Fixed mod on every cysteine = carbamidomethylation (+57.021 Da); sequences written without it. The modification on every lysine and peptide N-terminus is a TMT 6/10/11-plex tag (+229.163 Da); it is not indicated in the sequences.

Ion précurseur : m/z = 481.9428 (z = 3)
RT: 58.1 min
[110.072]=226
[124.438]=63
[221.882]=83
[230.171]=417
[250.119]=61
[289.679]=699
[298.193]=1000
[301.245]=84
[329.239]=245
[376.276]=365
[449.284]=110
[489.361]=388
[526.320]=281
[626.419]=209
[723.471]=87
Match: VQS[Phospho]PPHLK
Confidence: near certain, 99%
PTMs: phosphorylation on S3 | Elemental formula: C57[13C]8H109N14[15N]2O18P | Theoretical neutral mass: 1442.8052 Da | Matched intensity: 56% | Species: Mus musculus | Order not shown by the fragments: Q2-P4
Peak identities:
376.28	y1
489.36	y2
626.42	y3
723.47	y4
329.24	b1
526.32	b3-H3PO4
301.25	a1
449.28	parent-H3PO4(3+)
110.07	immonium H
230.17	tag ion

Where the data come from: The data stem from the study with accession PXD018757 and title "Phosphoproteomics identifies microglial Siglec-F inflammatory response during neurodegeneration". Source species: Mus musculus. Phosphoproteomics of mouse models of neurodegeneration (CK-p25, 5XFAD, Tau P301S) in hippocampus and cortex, compared with wild-type or control mice. TMT-multiplexed peptides were enriched for phosphotyrosine, MAPK/CDK substrate motifs or global phosphopeptides. The sample: method: TMT labelled, phosphopeptide enrichment, LC-MS/MS. Enzyme: trypsin. Ion dissociation was performed by HCD.